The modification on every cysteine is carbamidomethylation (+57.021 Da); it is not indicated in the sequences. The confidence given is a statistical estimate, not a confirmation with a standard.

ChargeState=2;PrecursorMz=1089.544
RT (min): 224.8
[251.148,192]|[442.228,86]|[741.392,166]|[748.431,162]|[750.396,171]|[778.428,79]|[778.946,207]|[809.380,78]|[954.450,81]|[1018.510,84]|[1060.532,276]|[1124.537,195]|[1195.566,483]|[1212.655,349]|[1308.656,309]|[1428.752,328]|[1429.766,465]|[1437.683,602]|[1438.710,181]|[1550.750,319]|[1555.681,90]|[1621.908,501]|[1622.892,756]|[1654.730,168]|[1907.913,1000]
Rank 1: AAKPEMIELADTVTEMGMLK
How sure: 90%
Modifications: none
Molecular formula: C93H160N22O31S3
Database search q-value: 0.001
Protein's organism: Pseudomonas putida
Neutral mass: 2177.073 Da
Fragment ions: 741.392 b7; 809.380 y7; 954.450 y17 2+; 1018.510 y18 2+; 1124.537 y10; 1195.566 y11; 1308.656 y12; 1437.683 y13; 1550.750 y14; 1907.913 y17

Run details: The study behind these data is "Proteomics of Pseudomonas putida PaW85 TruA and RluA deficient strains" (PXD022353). This one is from Pseudomonas putida KT2440. The sample: strain: PaW85 (KT2440 isogenic); material: whole cells; genotype: truA deletion; medium: M9 glucose + casamino acids; time: mid-log phase. Cleavage enzyme: trypsin. The measurements were made on LTQ Orbitrap XL.